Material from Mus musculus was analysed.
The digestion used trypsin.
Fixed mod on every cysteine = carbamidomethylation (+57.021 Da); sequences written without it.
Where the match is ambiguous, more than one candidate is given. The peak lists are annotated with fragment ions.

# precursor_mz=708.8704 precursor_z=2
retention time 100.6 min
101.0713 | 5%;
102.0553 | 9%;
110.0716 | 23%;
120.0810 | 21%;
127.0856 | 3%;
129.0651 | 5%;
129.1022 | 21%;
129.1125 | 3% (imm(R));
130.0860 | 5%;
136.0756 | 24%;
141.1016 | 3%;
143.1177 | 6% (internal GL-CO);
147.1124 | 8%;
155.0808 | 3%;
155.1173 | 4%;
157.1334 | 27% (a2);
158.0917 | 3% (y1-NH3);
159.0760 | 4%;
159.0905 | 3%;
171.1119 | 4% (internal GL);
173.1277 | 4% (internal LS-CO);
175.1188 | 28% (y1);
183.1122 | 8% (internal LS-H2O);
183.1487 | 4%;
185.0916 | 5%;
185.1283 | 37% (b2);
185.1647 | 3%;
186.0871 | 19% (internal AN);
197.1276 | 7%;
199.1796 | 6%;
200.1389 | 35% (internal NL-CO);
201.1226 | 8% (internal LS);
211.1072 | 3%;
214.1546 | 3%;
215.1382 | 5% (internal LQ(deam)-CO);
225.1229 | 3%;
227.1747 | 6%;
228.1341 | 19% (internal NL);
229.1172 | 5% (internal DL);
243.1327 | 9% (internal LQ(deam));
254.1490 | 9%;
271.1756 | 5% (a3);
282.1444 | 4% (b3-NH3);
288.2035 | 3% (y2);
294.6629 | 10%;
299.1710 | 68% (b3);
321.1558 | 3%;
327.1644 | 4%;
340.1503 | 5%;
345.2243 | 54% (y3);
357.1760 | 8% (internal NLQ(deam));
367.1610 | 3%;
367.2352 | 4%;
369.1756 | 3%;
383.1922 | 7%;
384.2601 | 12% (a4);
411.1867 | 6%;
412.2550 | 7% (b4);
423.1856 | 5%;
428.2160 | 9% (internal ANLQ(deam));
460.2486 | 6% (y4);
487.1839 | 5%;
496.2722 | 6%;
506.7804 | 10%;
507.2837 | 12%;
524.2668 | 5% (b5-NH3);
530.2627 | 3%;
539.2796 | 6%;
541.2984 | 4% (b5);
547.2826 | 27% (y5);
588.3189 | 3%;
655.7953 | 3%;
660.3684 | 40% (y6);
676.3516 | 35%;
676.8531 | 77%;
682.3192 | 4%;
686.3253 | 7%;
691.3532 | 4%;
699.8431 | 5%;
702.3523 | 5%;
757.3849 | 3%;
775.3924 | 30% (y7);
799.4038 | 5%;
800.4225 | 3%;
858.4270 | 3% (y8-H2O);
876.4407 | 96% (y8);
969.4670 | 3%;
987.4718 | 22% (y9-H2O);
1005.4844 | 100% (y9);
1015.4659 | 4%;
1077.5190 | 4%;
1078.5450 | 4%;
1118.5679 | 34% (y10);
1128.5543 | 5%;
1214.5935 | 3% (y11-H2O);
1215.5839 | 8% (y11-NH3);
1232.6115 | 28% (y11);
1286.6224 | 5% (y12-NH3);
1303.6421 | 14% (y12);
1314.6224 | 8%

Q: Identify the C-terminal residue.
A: It is arginine (R).

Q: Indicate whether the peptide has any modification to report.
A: Modified: yes (deamidation on Q5).

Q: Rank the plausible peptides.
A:
1) IANLQ(deam)TDLSDGLR [99%]

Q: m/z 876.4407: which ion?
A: m/z 876.4407 = y8; the last 8 residues (TDLSDGLR), charge 1+.